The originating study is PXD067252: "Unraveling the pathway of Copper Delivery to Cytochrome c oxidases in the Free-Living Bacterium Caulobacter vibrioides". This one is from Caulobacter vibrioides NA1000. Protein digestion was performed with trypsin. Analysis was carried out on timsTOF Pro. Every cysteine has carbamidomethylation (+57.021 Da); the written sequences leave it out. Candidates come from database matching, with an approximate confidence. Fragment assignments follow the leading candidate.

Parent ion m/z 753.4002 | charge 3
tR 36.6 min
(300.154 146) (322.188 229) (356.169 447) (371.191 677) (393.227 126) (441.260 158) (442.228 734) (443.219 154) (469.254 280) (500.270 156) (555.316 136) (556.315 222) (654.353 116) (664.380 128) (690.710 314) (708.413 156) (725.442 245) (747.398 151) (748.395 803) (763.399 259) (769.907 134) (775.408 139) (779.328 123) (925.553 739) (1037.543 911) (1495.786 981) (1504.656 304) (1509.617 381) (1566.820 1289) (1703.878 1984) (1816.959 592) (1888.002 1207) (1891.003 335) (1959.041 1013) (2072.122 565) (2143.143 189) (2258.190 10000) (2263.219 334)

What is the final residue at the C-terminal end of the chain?
It is arginine (R).

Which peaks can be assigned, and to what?
300.154 -> b3; 322.188 -> internal ALH; 371.191 -> b4; 442.228 -> b5; 555.316 -> b6; 556.315 -> y10++; 708.413 -> y6-NH3; 725.442 -> y6; 747.398 -> prec-H2O+++; 748.395 -> y14++; 763.399 -> b8; 775.408 -> y15-NH3++; 925.553 -> y8; 1495.786 -> y14; 1566.820 -> y15; 1703.878 -> y16; 1816.959 -> y17; 1888.002 -> y18; 1959.041 -> y19; 2072.122 -> y20; 2143.143 -> y21; 2258.190 -> prec

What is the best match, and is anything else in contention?
DALAALHAPASEADLSPLSRPR 0.99